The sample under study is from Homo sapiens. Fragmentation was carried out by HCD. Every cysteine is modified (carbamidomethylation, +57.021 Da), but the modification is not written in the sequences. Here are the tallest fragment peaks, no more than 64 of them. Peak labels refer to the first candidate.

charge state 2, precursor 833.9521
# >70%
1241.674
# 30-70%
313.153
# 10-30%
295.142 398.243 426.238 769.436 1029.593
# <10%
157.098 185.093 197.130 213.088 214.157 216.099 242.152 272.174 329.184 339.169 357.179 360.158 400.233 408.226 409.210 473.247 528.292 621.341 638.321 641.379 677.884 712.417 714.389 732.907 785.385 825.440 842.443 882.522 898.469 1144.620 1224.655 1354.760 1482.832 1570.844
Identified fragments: 272.174: y(2) +PR; 400.233: y(3) +Q; 528.292: y(4) +Q; 641.379: y(5) +L; 712.417: y(6) +A; 769.436: y(7) +G; 882.522: y(8) +L; 1029.593: y(9) +F; 1144.620: y(10) +D; 1241.674: y(11) +P; 621.341: y(11)++; 1354.760: y(12) +L; 677.884: y(12)++; 1482.832: y(13) +Q; 185.093: b(2) +PS; 313.153: b(3) +Q; 426.238: b(4) +L; 638.321: b(6) +PD; 785.385: b(7) +F; 898.469: b(8) +L; 1224.655: y(11)-NH3; 732.907: y(13)-H2O++; 295.142: b(3)-H2O; 408.226: b(4)-H2O; 409.210: b(4)-NH3; 157.098: a(2); 398.243: a(4); 825.440: precursor-NH3++; 213.088: int PD; 214.157: int QL-CO; 216.099: int SQ; 242.152: int QL; 329.184: int SQL; 360.158: int PDF; 473.247: int LPDF
ID: PSQLPDFLGALQQPR
Confidence in the match: 99%
Modifications: none
Molecular formula: C75H119N21O22
Monoisotopic mass: 1665.8839 Da
Matched intensity: 98%
Bond coverage: 12 of 14
Organism: Homo sapiens
Neutral mass: 1665.890 Da
Order not fixed by the main ion series: P1-S2, P14-R15